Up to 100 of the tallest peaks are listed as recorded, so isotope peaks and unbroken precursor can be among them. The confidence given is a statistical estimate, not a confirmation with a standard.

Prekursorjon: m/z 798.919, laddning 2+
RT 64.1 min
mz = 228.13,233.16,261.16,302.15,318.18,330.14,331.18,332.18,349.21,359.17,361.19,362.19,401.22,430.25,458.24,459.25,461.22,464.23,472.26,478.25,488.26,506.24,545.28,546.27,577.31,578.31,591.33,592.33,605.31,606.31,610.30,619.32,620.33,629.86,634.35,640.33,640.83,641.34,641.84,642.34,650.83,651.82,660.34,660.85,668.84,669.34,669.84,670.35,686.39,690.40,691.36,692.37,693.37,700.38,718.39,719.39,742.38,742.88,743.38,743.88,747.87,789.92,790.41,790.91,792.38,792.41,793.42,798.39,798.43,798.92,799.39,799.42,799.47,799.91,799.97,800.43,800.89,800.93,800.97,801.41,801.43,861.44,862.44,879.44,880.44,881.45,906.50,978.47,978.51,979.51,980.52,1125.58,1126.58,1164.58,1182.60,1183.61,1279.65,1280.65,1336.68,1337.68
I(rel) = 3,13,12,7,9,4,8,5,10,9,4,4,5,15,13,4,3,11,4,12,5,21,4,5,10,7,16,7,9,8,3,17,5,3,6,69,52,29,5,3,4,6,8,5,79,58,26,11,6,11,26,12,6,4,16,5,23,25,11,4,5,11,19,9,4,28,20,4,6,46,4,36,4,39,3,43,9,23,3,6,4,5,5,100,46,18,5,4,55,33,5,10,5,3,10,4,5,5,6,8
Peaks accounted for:
* 228.13 = internal GGL
* 233.16 = a2
* 261.16 = b2
* 302.15 = internal FGP
* 318.18 = b3
* 349.21 = y3
* 359.17 = internal FGPG
* 401.22 = internal PGFV
* 464.23 = y4
* 472.26 = b5
* 577.31 = y5
* 578.31 = y5+i
* 591.33 = a6
* 592.33 = a6+i
* 619.32 = b6
* 620.33 = b6+i
* 634.35 = y6
* 640.33 = y13^2
* 640.83 = y13^2+i
* 641.34 = y13^2+2i
* 641.84 = y13^2+3i
* 668.84 = y14^2
* 669.34 = y14^2+i
* 669.84 = y14^2+2i
* 670.35 = y14^2+3i
* 690.40 = a7
* 691.36 = y7
* 692.37 = y7+i
* 693.37 = y7+2i
* 700.38 = b7-H2O
* 718.39 = b7
* 719.39 = b7+i
* 742.38 = y15^2
* 742.88 = y15^2+i
* 743.38 = y15^2+2i
* 743.88 = y15^2+3i
* 789.92 = p-H2O^2
* 790.41 = p-H2O^2+i
* 790.91 = p-H2O^2+2i
* 792.41 = y8
* 793.42 = y8+i
* 798.92 = p^2
* 799.42 = p^2+i
* 879.44 = y9
* 880.44 = y9+i
* 881.45 = y9+2i
* 978.51 = y10
* 979.51 = y10+i
* 980.52 = y10+2i
* 1125.58 = y11
* 1126.58 = y11+i
* 1164.58 = y12-H2O
* 1182.60 = y12
* 1183.61 = y12+i
* 1279.65 = y13
* 1280.65 = y13+i
* 1336.68 = y14
* 1337.68 = y14+i
Top candidate: IFGPGFVSTGGLDTTK [secure]
PTMs: none
Intensity explained: 76%
Cleavages seen: 13 of 15
Residues the ladder does not order: T14-K16

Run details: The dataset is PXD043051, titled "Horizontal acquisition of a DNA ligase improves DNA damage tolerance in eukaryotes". Taxon: Adineta vaga. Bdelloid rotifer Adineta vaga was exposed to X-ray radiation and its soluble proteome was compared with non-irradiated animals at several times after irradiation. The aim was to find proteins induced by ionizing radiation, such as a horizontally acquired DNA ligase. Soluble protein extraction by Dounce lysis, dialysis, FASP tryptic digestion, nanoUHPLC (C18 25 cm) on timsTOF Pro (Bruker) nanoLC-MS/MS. Enzyme used for proteolysis: trypsin. Source instrument: timsTOF Pro.